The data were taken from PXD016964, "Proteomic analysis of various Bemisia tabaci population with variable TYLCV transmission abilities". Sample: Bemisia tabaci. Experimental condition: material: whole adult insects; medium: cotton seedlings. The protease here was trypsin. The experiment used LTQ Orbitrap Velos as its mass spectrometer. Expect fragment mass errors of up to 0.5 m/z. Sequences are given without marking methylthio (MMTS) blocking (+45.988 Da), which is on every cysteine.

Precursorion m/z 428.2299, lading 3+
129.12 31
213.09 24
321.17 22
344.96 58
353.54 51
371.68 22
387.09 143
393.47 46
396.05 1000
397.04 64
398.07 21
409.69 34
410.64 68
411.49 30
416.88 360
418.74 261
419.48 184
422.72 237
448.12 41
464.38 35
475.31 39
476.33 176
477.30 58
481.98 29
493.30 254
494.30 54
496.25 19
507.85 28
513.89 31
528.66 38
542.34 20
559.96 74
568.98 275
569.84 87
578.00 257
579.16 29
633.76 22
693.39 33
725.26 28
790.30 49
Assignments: {"y3": 321.17, "y8-18^2 or y8-17^2": 387.09, "y8^2": 396.05, "y9^2": 464.38, "b4-18": 475.31, "b4-17": 476.33, "b9^2": 481.98, "b4": 493.30, "b4 iso1": 494.30, "y10^2": 513.89, "b11^2 or y11-18^2": 568.98, "y11^2": 578.00, "y7": 693.39, "y8": 790.30}
Sequences that fit:
1) KQVHPDTGVSSK, 99%
Observed mass: 1281.668 Da | Residues whose order the peaks leave open: D6-V9, S10-K12